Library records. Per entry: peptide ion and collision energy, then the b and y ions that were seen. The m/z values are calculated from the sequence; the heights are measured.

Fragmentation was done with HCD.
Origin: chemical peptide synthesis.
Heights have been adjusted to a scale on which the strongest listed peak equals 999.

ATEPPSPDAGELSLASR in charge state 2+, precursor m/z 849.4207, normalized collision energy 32
1525.75 <1> "y15"
1396.71 <41> "y14"
1299.65 <98> "y13"
1202.60 <36> "y12"
1115.57 <128> "y11"
1018.52 <15> "y10"
923.41 <1> "b10"
903.49 <66> "y9"
866.39 <2> "b9"
832.45 <38> "y8"
775.43 <8> "y7"
698.86 <999> "y14^2"
650.33 <51> "y13^2"
646.39 <29> "y6"
601.80 <21> "y12^2"
583.27 <12> "b6"
558.29 <84> "y11^2"
533.30 <22> "y5"
496.24 <3> "b5"
446.27 <10> "y4"
399.19 <4> "b4"
333.19 <13> "y3"
302.13 <4> "b3"
262.15 <11> "y2"
175.12 <11> "y1"
173.09 <16> "b2"

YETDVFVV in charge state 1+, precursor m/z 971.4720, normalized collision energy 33
755.32 <71> "b6"
608.26 <180> "b5"
509.19 <558> "b4"
394.16 <182> "b3"
364.22 <26> "y3"
293.11 <999> "b2"
217.15 <56> "y2"

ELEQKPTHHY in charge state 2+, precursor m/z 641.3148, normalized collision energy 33
1039.50 <200> "y8"
963.49 <307> "b8"
782.39 <300> "y6"
654.30 <999> "y5"
576.79 <171> "y9^2"
550.78 <320> "b9^2"
520.25 <134> "y8^2"
456.20 <156> "y3"
372.18 <125> "b3"
319.14 <702> "y2"
243.13 <257> "b2"

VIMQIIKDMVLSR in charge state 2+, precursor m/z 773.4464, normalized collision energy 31
1333.73 <247> "y11"
1202.69 <250> "y10"
1074.63 <530> "y9"
961.55 <999> "y8"
848.47 <574> "y7"
723.91 <205> "y12^2"
720.37 <375> "y6"
667.37 <859> "y11^2"
605.34 <324> "y5"
601.85 <159> "y10^2"
585.34 <185> "b5"
472.26 <266> "b4"
424.74 <41> "y7^2"
344.20 <56> "b3"
213.16 <397> "b2"
175.12 <245> "y1"

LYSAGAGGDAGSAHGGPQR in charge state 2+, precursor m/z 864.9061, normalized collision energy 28
1554.69 <19> "b18"
1452.66 <79> "y17"
1365.63 <54> "y16"
1329.58 <23> "b16"
1294.59 <253> "y15"
1272.56 <49> "b15"
1237.57 <134> "y14"
1215.54 <138> "b14"
1166.53 <495> "y13"
1109.51 <175> "y12"
1078.48 <22> "b13"
1052.49 <103> "y11"
1007.44 <21> "b12"
937.46 <348> "y10"
920.41 <18> "b11"
866.42 <259> "y9"
863.39 <37> "b10"
809.40 <88> "y8"
808.36 <206> "y18^2"
792.35 <135> "b9"
726.83 <999> "y17^2"
722.37 <110> "y7"
683.32 <398> "y16^2"
677.33 <16> "b8"
651.33 <229> "y6"
647.80 <305> "y15^2"
620.30 <34> "b7"
619.29 <118> "y14^2"
583.77 <111> "y13^2"
563.28 <88> "b6"
555.26 <19> "y12^2"
526.75 <5> "y11^2"
514.27 <386> "y5"
492.25 <34> "b5"
469.23 <28> "y10^2"
457.25 <124> "y4"
435.22 <31> "b4"
400.23 <109> "y3"
364.19 <103> "b3"
303.18 <7> "y2"
277.15 <134> "b2"
175.12 <74> "y1"

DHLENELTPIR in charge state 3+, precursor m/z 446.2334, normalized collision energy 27
851.39 <81> "b7"
738.31 <714> "b6"
609.26 <219> "b5"
599.39 <138> "y5"
495.22 <132> "b4"
486.30 <837> "y4"
476.72 <125> "b8^2"
426.20 <52> "b7^2"
385.26 <999> "y3"
369.66 <56> "b6^2"
366.18 <125> "b3"
288.20 <209> "y2"
253.09 <206> "b2"
243.66 <59> "y4^2"
193.13 <200> "y3^2"
175.12 <490> "y1"

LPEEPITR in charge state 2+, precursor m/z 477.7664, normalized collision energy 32
841.44 <224> "y7"
744.39 <447> "y6"
615.35 <317> "y5"
566.28 <8> "b5"
486.30 <437> "y4"
469.23 <13> "b4"
421.22 <999> "y7^2"
389.25 <14> "y3"
340.19 <30> "b3"
276.17 <30> "y2"
243.66 <27> "y4^2"
211.14 <70> "b2"
175.12 <72> "y1"